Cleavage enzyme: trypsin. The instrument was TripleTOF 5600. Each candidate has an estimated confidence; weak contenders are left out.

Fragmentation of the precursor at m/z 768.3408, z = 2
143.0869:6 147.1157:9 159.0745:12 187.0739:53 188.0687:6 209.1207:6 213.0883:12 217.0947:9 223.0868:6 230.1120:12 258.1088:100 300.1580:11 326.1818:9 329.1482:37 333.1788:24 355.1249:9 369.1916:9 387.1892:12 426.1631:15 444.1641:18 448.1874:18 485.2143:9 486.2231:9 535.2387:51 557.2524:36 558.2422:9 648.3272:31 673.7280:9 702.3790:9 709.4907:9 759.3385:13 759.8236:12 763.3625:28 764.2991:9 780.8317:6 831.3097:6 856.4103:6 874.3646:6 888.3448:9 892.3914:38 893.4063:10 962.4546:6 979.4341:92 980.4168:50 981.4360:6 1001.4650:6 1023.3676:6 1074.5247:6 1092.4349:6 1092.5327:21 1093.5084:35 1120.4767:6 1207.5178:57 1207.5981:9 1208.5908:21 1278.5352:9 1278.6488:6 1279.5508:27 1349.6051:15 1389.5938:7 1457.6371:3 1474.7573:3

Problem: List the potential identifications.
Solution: DAAADLSEDLSDGEK
Chance of being right: 99%

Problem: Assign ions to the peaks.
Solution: [(147.1157, "y1"), (159.0745, "a2"), (187.0739, "b2"), (230.1120, "a3"), (258.1088, "b3"), (300.1580, "int. ADL"), (329.1482, "b4"), (333.1788, "y3"), (387.1892, "int. ADLS"), (426.1631, "b5-H2O"), (444.1641, "b5"), (535.2387, "y5"), (557.2524, "b6"), (648.3272, "y6"), (759.3385, "p-H2O²⁺"), (759.8236, "p-NH3²⁺"), (874.3646, "y8-H2O"), (888.3448, "b9"), (892.3914, "y8"), (979.4341, "y9"), (1207.5178, "y11"), (1349.6051, "y13")]

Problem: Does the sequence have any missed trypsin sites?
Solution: Missed cleavages: none.

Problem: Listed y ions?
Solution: y1, y3, y5, y6, y8, y9, y11 and y13.

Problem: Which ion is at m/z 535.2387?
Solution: m/z: 535.2387 | Ion: y5 | Description: the last 5 residues (SDGEK), charge 1+